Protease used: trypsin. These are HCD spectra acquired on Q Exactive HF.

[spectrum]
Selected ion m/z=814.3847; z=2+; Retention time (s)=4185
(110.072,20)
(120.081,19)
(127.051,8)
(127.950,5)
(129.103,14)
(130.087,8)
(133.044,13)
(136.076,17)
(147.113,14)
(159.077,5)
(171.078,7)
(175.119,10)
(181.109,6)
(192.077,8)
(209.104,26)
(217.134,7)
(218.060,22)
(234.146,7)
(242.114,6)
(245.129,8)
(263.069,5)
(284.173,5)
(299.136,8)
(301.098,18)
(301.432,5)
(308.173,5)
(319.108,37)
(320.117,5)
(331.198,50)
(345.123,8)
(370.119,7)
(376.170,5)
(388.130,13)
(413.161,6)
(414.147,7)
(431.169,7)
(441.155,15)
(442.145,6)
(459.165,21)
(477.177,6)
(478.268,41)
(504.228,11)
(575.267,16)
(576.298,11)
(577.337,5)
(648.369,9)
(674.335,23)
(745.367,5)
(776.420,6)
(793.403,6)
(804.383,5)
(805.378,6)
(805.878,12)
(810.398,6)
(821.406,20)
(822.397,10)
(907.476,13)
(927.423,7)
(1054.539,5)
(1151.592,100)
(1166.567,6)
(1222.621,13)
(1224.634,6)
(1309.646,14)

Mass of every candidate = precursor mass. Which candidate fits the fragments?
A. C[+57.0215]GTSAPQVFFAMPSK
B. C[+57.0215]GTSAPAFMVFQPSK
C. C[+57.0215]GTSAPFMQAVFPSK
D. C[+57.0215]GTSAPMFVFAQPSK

C

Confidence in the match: 99%
Ions assigned:
y10	1151.59
y3	331.20
y4	478.27
b3	319.11
internal PFMQAV	674.34
b2	218.06
b5-H2O	459.17
Imm-F	120.08
b3-H2O	301.10
internal PFMQA	575.27
y1	147.11
y12	1309.65
y1-H2O	129.10
b4-H2O	388.13
a1	133.04
y8	907.48
y11	1222.62
precursor-NH3^2+	805.88
y10^2+	576.30
internal PFMQ	504.23
y6	648.37
y1-NH3	130.09
internal PF	245.13
internal PF-CO	217.13
y2	234.15
precursor-H2O^2+	805.38
y7	776.42
b5	477.18
internal GT	159.08
y5	577.34
internal PFM	376.17
y9	1054.54